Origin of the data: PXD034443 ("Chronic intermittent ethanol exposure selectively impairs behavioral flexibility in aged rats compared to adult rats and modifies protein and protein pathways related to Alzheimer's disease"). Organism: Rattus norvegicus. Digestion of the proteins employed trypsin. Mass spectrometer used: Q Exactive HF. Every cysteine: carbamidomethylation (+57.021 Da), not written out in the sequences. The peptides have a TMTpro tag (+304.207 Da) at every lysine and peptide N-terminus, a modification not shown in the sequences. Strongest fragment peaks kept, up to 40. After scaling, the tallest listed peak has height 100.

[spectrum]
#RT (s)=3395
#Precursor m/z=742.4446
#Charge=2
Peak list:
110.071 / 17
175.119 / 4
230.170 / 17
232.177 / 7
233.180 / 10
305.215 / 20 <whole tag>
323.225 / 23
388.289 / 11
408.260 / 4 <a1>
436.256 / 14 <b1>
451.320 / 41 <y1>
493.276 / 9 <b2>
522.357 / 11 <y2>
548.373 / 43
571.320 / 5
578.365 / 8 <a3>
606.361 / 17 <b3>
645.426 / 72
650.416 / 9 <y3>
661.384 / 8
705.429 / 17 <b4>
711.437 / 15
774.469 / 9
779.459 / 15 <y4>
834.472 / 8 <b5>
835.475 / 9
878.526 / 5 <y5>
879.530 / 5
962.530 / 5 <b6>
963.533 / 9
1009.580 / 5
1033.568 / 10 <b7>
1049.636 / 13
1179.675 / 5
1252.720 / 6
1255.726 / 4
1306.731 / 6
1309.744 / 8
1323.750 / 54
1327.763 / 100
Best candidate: MGLVEQAK
Certainty: very high, 99%
Close rivals: none
Modifications: only the fixed ones
Calculated monoisotopic mass: 1482.8725 Da
Intensity explained: 29%
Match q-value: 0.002
Protein's organism: Rattus norvegicus
Residues whose order the peaks leave open: none